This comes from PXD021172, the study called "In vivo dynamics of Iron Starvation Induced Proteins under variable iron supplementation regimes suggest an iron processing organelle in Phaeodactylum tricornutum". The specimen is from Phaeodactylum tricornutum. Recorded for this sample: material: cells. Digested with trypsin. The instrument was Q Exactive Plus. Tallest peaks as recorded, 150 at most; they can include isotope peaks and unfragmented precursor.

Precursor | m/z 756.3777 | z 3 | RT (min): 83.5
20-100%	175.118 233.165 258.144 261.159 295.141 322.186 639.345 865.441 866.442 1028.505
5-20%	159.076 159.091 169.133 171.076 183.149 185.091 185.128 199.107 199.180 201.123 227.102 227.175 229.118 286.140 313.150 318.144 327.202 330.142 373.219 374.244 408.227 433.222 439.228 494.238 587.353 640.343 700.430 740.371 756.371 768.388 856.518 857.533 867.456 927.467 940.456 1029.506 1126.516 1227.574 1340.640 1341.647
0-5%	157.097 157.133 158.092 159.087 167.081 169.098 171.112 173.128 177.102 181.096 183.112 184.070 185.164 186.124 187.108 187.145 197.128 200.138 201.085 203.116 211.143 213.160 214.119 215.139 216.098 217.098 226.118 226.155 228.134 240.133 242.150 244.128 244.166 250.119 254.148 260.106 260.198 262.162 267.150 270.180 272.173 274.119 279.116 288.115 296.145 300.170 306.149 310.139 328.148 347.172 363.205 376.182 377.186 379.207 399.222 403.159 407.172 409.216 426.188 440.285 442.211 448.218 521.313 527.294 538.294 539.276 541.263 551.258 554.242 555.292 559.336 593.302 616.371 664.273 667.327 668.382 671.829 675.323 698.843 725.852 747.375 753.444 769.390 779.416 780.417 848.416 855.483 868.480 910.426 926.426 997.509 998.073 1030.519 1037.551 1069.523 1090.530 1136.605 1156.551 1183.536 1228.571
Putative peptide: FLLFFMQPSQYPETVYTR
Reliability: very strong
Other candidates: none found
Error: -0.9 ppm; Matched intensity: 57%; Backbone bonds with an ion: 13 of 17; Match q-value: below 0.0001; Taxon: Phaeodactylum tricornutum
Fragment ions: 175.118 y1; 439.228 y3; 538.294 y4; 639.345 y5; 768.388 y6; 865.441 y7; 433.222 y7 2+; 1028.505 y8; 1156.551 y9; 1340.640 y11; 261.159 b2; 374.244 b3; 521.313 b4; 668.382 b5; 927.467 b7; 158.092 y1-NH3; 376.182 y6-NH3 2+; 848.416 y7-NH3; 725.852 y12-H2O 2+; 233.165 a2; 756.371 parent 3+; 157.097 internal PS-CO; 167.081 internal PS-H2O; 173.128 internal TV-CO; 183.112 internal TV-H2O; 185.091 internal PS; 199.107 internal PE-CO; 199.180 internal LL-CO; 201.123 internal TV; 216.098 internal SQ; 226.118 internal QP; 227.102 internal PE; 227.175 internal LL; 260.106 internal MQ; 267.150 internal FF-CO; 279.116 internal FM; 295.141 internal FF; 310.139 internal PET-H2O; 313.150 internal QPS; 328.148 internal PET; 407.172 internal FMQ; 408.227 internal LFF; 554.242 internal FFMQ; 262.162 b2 isotope; 296.145 internal FF isotope; 640.343 y5 isotope; 769.390 y6 isotope; 866.442 y7 isotope; 1029.506 y8 isotope; 1341.647 y11 isotope